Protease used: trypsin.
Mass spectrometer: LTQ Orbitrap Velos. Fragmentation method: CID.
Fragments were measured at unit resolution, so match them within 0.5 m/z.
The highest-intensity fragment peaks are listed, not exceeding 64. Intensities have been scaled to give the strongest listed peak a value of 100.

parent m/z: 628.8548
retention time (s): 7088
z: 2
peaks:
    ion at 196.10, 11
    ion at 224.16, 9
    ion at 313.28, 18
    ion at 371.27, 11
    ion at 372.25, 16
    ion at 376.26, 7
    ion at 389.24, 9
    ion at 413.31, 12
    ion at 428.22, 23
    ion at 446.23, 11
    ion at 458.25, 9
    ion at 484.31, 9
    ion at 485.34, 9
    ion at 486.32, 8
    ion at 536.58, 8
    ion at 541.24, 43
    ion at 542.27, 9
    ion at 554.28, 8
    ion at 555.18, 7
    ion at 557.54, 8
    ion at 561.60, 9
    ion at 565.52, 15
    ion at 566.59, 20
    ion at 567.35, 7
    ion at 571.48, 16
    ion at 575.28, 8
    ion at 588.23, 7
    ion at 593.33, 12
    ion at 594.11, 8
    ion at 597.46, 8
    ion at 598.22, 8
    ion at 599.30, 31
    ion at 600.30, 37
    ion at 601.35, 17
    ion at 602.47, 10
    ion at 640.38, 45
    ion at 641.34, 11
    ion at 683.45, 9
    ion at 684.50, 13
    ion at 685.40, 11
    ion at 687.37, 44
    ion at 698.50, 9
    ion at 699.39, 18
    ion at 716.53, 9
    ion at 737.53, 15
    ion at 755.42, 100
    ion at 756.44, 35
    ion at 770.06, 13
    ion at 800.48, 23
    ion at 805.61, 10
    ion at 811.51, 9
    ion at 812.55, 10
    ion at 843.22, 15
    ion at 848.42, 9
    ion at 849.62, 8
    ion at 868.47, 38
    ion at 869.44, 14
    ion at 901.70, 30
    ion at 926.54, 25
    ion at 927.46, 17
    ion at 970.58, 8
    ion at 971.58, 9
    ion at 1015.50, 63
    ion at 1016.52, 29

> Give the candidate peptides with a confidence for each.
#1 QLFLDVLDGTK(+8) (prob. 99%)

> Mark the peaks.
755.42 -> y(7) | 1015.50 -> y(9) | 640.38 -> y(6) | 541.24 -> y(5) | 868.47 -> y(8) | 600.30 -> b(5)-NH3 | 756.44 -> y(7) isotope | 599.30 -> b(5)-H2O | 1016.52 -> y(9) isotope | 926.54 -> b(8)-H2O | 428.22 -> y(4) | 699.39 -> b(6)-NH3 | 313.28 -> y(3) | 601.35 -> b(5)-NH3 isotope | 372.25 -> b(3)-NH3 | 869.44 -> y(8) isotope | 371.27 -> b(3)-H2O | 641.34 -> y(6) isotope | 812.55 -> b(7)-NH3 | 389.24 -> b(3) | 485.34 -> b(4)-NH3 | 811.51 -> b(7)-H2O | 716.53 -> b(6) | 484.31 -> b(4)-H2O | 224.16 -> b(2)-H2O | 542.27 -> y(5) isotope

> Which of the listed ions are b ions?
b3 and b6.

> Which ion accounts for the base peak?
The peak at m/z 755.42 is the ion y(7), which here means the last 7 residues (DVLDGTK), charge 1+.